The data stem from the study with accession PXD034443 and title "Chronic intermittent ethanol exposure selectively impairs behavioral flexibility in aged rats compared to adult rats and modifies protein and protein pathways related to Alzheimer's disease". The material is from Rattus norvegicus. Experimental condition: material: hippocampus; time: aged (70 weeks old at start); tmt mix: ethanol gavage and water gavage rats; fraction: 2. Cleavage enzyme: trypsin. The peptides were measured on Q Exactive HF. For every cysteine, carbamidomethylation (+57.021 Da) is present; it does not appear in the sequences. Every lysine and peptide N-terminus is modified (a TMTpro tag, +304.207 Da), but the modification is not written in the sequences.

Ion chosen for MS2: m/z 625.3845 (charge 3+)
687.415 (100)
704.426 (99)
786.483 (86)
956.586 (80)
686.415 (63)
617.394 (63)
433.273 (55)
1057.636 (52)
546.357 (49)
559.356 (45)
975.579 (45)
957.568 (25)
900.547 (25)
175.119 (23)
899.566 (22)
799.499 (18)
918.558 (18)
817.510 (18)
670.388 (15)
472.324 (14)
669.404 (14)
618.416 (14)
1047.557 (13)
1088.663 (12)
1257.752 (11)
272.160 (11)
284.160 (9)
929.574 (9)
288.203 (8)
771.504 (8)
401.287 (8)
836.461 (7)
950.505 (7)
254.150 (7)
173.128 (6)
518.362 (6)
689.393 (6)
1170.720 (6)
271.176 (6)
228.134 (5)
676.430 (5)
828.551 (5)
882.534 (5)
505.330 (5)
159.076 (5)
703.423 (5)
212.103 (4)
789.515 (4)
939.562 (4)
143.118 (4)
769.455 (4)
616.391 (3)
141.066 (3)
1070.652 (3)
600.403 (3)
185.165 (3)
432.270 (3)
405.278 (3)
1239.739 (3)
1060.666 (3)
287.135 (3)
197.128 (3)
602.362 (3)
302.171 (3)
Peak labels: 175.119 = y(1) | 288.203 = y(2) | 401.287 = y(3) | 472.324 = y(4) | 559.356 = y(5) | 687.415 = y(6) | 786.483 = y(7) | 899.566 = y(8) | 956.586 = y(9) | 1057.636 = y(10) | 1170.720 = y(11) | 1257.752 = y(12) | 433.273 = b(1) | 546.357 = b(2) | 617.394 = b(3) | 704.426 = b(4) | 817.510 = b(5) | 918.558 = b(6) | 975.579 = b(7) | 1088.663 = b(8) | 271.176 = y(2)-NH3 | 669.404 = y(6)-H2O | 670.388 = y(6)-NH3 | 769.455 = y(7)-NH3 | 882.534 = y(8)-NH3 | 939.562 = y(9)-NH3 | 1239.739 = y(12)-H2O | 686.415 = b(4)-H2O | 799.499 = b(5)-H2O | 900.547 = b(6)-H2O | 957.568 = b(7)-H2O | 1070.652 = b(8)-H2O | 405.278 = a(1) | 518.362 = a(2) | 676.430 = a(4) | 789.515 = a(5) | 1060.666 = a(8) | 141.066 = AS-H2O internal | 159.076 = AS internal | 228.134 = VQ internal | 254.150 = IAS-H2O internal | 272.160 = IAS internal | 284.160 = SLT-H2O internal | 287.135 = QSA internal | 302.171 = SLT internal
Suggested sequence: QIASLTGLVQSALLR
Probability: 99%
Alternative assignments: none found
Modifications: only the fixed ones; Precursor error: -0.2 ppm; Share of listed intensity explained: 91%; Cleavages seen: 14 of 14; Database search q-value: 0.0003
Likely interfering peptide: ISLPLPNFSSLNLR, charge 3, m/z 625.71; its peaks: 505.330 = b(2) | 602.362 = y(5) | 618.416 = b(3) | 689.393 = y(6) | 828.551 = b(5) | 836.461 = y(7) | 950.505 = y(8) | 1047.557 = y(9)